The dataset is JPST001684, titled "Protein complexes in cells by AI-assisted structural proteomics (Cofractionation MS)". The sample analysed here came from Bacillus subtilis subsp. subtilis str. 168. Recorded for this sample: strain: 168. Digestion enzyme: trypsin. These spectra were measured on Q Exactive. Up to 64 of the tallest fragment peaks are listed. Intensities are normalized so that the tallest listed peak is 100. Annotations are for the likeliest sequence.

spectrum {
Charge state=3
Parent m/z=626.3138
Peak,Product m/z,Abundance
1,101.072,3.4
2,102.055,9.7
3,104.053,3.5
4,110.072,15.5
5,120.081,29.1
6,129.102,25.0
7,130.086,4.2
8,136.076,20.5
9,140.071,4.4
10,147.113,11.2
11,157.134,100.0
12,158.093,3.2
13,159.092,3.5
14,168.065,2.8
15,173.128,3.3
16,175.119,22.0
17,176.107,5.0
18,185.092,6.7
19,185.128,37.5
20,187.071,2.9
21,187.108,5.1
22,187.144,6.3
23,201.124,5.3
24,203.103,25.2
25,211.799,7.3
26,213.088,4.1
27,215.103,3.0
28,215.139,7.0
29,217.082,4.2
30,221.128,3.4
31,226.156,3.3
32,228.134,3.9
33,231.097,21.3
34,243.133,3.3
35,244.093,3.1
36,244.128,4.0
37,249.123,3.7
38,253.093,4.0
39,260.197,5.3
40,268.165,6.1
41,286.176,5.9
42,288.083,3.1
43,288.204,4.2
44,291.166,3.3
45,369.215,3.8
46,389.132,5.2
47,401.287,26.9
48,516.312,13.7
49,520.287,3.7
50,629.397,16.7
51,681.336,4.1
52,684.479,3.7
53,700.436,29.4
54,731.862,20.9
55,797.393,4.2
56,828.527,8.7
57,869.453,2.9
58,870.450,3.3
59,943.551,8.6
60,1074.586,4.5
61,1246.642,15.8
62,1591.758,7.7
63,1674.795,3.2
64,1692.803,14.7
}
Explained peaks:
y1 +R	175.12
y2 +L	288.20
y3 +L	401.29
y4 +D	516.31
y5 +I	629.40
y6 +A	700.44
y7 +K	828.53
y8 +D	943.55
y9 +M	1074.59
y11 +GD	1246.64
y12++ +D	681.34
y13++ +T	731.86
y14 +E	1591.76
y15 +T	1692.80
b2 +AL	185.13
b3 +T	286.18
y1-NH3	158.09
y15-H2O	1674.80
b3-H2O	268.17
a2	157.13
LT-CO internal	187.14
TE-CO internal	203.10
TE-H2O internal	213.09
LT internal	215.14
TD internal	217.08
TE internal	231.10
DK internal	244.13
DGD internal	288.08
TDGD internal	389.13
Imm-E	102.06
Imm-M	104.05
Peptide: ALTETDGDMDKAIDLLR - very strong
Formula: C78H133N21O30S
Calculated monoisotopic mass: 1875.9248 Da
Explained intensity: 68%
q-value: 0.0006
Protein's organism: Bacillus subtilis
Neutral mass: 1875.920 Da
Residues whose order the peaks leave open: A1-L2, G7-D8